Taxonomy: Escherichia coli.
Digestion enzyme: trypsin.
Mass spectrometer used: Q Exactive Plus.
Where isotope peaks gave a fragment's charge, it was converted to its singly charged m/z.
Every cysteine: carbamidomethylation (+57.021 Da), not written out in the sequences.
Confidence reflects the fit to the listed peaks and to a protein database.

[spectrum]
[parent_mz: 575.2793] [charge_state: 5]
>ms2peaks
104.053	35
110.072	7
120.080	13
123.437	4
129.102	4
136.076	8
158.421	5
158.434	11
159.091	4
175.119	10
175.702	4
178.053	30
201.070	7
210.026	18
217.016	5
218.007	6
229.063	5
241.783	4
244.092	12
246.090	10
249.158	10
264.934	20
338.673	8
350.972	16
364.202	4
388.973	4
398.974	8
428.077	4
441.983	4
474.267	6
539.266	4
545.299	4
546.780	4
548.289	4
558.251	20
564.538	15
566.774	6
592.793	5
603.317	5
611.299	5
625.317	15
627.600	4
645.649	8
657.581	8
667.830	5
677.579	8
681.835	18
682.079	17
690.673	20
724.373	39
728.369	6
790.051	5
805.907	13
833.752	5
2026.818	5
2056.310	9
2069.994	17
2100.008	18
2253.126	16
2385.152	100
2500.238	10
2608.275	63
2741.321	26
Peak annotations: y1 = 175.119 | y5++ = 338.673 | y15+++ = 611.299 | y17 = 2069.994 | y17+++ = 690.673 | y18+++ = 728.369 | y20 = 2385.152 | y23 = 2741.321 | b2 = 246.090 | b2-NH3 = 229.063 | M immonium = 104.053 | H immonium = 110.072
Call: MNELMALHTGQSLEQIERDTERDR (confidence 90%)
Precursor error: -0.1 ppm; Backbone bonds with an ion: 8 of 23; Taxon: Escherichia coli; Precursor neutral mass: 2871.360 Da